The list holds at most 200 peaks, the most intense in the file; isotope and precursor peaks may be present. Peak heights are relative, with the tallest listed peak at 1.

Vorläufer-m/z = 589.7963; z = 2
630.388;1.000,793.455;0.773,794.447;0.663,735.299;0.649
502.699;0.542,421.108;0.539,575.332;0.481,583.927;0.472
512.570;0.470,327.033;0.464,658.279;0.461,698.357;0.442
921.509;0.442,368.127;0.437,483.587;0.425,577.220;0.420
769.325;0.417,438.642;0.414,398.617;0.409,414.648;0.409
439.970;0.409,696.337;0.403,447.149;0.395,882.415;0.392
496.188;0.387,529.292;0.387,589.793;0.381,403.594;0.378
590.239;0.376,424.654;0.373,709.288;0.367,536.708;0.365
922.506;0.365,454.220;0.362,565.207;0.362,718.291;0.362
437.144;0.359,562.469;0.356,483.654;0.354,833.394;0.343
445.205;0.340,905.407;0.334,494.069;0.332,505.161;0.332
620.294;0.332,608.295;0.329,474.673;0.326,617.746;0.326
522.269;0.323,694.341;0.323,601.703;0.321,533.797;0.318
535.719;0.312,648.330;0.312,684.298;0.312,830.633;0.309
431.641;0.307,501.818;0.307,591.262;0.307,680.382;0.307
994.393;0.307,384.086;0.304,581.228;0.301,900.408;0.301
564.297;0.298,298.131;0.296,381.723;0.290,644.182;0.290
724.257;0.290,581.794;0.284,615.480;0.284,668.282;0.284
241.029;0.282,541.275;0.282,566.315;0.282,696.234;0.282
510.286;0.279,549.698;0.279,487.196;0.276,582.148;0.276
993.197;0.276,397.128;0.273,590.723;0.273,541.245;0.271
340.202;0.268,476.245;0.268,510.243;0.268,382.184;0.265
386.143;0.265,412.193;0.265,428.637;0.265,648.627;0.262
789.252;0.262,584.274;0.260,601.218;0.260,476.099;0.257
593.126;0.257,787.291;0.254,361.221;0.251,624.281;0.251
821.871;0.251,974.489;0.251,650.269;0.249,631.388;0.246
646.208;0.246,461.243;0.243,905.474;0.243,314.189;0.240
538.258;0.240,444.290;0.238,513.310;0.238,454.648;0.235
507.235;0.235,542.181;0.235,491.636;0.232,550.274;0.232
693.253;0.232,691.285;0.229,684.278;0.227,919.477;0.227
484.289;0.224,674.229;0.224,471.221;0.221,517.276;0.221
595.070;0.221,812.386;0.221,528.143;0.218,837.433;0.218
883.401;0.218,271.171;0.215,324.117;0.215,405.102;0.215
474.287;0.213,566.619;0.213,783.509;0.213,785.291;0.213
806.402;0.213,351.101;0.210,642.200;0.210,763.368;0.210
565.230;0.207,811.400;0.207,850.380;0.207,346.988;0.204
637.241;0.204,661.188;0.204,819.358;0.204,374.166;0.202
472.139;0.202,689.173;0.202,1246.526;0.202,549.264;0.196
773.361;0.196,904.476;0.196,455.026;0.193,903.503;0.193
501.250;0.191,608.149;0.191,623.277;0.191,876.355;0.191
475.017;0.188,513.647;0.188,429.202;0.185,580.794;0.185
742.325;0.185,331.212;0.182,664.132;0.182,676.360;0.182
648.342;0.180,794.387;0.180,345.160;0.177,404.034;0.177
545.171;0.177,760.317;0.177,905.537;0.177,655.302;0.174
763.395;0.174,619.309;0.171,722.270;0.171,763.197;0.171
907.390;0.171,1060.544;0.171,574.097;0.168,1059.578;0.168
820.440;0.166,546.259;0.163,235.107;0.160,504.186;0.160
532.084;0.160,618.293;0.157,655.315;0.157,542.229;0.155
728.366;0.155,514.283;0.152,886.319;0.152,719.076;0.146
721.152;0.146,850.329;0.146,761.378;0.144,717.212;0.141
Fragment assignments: 444.290 is y4; 630.388 is y6 +SV; 793.455 is y7 +Y; 921.509 is y8 +Q; 386.143 is b3 +C[Carbamidomethyl]PQ; 735.299 is b6 +YSV; 905.407 is b8 +AV; 903.503 is y8-H2O; 904.476 is y8-NH3; 718.291 is b6-NH3; 580.794 is precursor-H2O(2+); 589.793 is precursor(2+); 631.388 is y6 isotope; 922.506 is y8 isotope
Peptide candidates:
1. C[Carbamidomethyl]PQYSVAVVR: 0.45
2. something else: 0.55
Measured neutral mass: 1177.578 Da

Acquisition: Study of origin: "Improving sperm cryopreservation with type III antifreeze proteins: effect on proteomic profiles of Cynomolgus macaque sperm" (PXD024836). Conditions of this sample: organism: Macaca fascicularis; material: sperm. The protease used was trypsin. Instrument of acquisition: timsTOF Pro.